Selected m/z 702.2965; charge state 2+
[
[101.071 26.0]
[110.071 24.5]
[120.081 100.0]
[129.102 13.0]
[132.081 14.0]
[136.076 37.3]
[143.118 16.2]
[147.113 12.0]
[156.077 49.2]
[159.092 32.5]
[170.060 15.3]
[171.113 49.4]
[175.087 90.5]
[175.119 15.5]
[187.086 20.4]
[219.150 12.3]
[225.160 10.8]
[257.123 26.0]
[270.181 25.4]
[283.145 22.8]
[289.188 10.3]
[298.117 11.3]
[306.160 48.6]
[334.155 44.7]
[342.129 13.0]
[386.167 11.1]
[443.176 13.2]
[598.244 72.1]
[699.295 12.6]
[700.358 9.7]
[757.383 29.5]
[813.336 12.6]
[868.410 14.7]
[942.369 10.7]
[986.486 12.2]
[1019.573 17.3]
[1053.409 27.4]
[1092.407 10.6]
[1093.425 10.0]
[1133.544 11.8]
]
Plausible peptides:
1. FWQENTPDETH: 0.98
PTMs: none
Precursor error: -0.4 ppm
Explained intensity: 52%
Backbone bonds with an ion: 8 of 10
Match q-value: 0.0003
Neutral mass: 1402.578 Da
Peaks accounted for:
120.081 immonium F
598.244 y5
156.077 y1
306.160 a2
334.155 b2
159.092 immonium W
1053.409 y9-NH3
257.123 y2
101.071 immonium Q
110.071 immonium H
443.176 int(TPDE)
342.129 int(PDE)
813.336 y7
699.295 y6
386.167 y3
942.369 y8
Apparently also in the isolation window: VAVFTQGPNAEAAK (2+, m/z 701.87): y1 147.113, b2 171.113, b3 270.181, y3 289.188, y7 700.358, y8 757.383, y10 986.486

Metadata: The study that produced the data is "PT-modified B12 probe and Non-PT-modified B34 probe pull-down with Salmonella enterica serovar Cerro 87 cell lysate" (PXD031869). The sample analysed here came from Salmonella enterica subsp. enterica serovar Cerro. Streptavidin bead pull-down with biotinylated DNA probes, SDS-PAGE, in-gel trypsin digestion, Strata X desalting, nano-LC C18 (44 min gradient), Q Exactive HCD MS/MS, Mascot search. Sample details: strain: Cerro 87; material: cell lysate pull-down; medium: LB; treatment: PT-modified DNA probe B12 pull-down. Protease used: trypsin. For these measurements the instrument was Q Exactive.